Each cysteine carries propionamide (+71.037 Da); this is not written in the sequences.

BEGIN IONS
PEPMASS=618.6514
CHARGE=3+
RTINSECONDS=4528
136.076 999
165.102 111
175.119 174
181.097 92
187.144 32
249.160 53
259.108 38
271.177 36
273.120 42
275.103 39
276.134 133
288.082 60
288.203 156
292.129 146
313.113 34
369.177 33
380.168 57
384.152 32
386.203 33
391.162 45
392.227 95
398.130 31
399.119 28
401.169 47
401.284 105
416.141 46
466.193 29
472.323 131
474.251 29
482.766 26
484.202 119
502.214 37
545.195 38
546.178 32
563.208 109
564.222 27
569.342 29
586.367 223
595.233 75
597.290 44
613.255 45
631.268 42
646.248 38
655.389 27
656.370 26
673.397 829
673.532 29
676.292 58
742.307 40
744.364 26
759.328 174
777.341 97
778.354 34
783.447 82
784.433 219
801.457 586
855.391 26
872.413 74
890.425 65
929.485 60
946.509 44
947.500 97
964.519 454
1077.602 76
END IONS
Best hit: FQDGDLTLYQSNAILR
Probability correct: 99%
Molecular formula: C82H128N22O27; Matched intensity: 82%; Bonds covered: 13 of 15; Stretches of unproven order: F1-Q2, G4-D5
Fragment matches: immonium Y = 136.076 | y1 = 175.119 | b2-NH3 = 259.108 | y2-NH3 = 271.177 | int. SNA = 273.120 | b2 = 276.134 | int. DGD = 288.082 | y2 = 288.203 | int. YQ = 292.129 | int. SNAI = 386.203 | b3 = 391.162 | y7-H2O^2 = 392.227 | int. DGDL = 401.169 | y3 = 401.284 | int. QDGD = 416.141 | y4 = 472.323 | y8-NH3^2 = 474.251 | y8^2 = 482.766 | b5-H2O = 545.195 | b5-NH3 = 546.178 | b5 = 563.208 | y5-NH3 = 569.342 | y5 = 586.367 | y6-H2O = 655.389 | y6-NH3 = 656.370 | y6 = 673.397 | b6 = 676.292 | b7-H2O = 759.328 | b7 = 777.341 | y7-H2O = 783.447 | y7-NH3 = 784.433 | y7 = 801.457 | b8-H2O = 872.413 | b8 = 890.425 | y8-H2O = 946.509 | y8-NH3 = 947.500 | y8 = 964.519 | y9 = 1077.602

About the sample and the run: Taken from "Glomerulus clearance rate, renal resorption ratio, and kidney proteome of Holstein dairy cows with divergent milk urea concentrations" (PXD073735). The sample originates from Bos taurus. Recorded for this sample: strain: German Holstein; material: kidney cortex and medulla; medium: total mixed ration, 15% crude protein. The protease used was trypsin. The instrument used was Q Exactive HF.